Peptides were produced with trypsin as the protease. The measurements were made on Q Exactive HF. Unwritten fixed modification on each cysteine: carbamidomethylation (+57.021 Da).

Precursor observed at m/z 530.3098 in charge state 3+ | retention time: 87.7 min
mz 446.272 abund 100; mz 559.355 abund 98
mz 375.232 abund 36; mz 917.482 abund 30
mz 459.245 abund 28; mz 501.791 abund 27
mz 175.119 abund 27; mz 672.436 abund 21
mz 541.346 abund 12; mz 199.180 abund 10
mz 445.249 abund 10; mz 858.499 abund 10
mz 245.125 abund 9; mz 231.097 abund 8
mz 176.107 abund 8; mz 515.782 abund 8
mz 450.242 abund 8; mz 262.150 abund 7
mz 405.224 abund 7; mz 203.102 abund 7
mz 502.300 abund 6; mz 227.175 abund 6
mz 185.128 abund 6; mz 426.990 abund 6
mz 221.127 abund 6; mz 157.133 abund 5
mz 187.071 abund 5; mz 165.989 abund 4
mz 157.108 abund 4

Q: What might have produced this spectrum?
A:
- FTRKPTGEILAISR [0.99]

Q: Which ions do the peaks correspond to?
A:
157.108,y1-H2O
157.133,int(LA-CO)
175.119,y1
185.128,int(LA)
187.071,int(GE)
199.180,int(IL-CO)
221.127,a2
227.175,int(IL)
245.125,y2-NH3
262.150,y2
375.232,y3
405.224,b3
446.272,y4
450.242,b8-H2O++
459.245,b8++
515.782,b9++
541.346,y5-H2O
559.355,y5
672.436,y6
858.499,y8
917.482,b8

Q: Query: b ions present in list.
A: b3, b8 and b9.